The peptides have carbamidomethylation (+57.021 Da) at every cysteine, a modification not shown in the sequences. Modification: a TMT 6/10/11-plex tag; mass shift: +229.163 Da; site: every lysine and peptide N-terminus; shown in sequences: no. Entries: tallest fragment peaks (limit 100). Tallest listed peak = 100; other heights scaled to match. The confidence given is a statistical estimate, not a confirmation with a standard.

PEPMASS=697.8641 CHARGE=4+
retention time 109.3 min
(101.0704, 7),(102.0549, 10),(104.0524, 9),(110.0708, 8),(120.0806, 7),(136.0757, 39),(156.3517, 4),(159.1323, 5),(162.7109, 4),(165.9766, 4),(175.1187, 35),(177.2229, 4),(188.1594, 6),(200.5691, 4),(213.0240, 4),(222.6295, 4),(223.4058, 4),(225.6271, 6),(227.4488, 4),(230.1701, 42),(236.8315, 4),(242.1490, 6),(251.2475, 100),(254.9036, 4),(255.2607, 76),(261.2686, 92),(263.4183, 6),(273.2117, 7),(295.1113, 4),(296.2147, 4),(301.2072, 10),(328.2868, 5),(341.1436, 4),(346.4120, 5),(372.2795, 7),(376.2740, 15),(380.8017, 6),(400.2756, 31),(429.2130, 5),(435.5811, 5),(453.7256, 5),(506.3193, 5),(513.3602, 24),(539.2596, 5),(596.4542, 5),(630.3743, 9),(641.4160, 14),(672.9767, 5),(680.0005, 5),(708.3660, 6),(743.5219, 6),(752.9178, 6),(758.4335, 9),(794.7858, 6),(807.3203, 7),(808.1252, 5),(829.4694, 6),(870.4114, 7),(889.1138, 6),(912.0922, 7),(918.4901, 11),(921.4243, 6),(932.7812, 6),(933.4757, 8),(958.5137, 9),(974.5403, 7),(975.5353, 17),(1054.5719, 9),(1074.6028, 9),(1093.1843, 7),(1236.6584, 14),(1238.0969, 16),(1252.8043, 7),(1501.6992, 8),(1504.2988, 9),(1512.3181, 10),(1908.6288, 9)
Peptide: AVIQYRDDETMYVEAQKDR
Assignment confidence: fairly high, 90%
Mods: only the fixed ones
Theoretical neutral mass: 2787.4267 Da
Precursor error: +0.2 ppm
Cleavages seen: 7 of 18
Taxon: Mytilus galloprovincialis
Neutral mass: 2787.427 Da
Stretches of unproven order: Y5-Y12, E14-D18
Annotated peaks: y1 (175.1187) | y6 (975.5353) | y7 (1074.6028) | b1 (301.2072) | b2 (400.2756) | b3 (513.3602) | b4 (641.4160) | y3-NH3 (630.3743) | y4-NH3 (758.4335) | y5-NH3 (829.4694) | y6-NH3 (958.5137) | a1 (273.2117) | a2 (372.2795) | immonium Q (101.0704) | immonium E (102.0549) | immonium M (104.0524) | immonium Y (136.0757) | intact tag (230.1701)

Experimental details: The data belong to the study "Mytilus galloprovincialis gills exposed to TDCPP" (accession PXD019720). The sample was prepared from Mytilus galloprovincialis. Sample details: run type: fraction series; material: gills; mixed conditions: control, solvent control (acetone) and TDCPP 10 µg/L at 7 and 28 days; extract: high pH reversed-phase peptide fraction; fraction: fraction 3. The protease here was trypsin. These spectra were measured on LTQ Orbitrap Elite.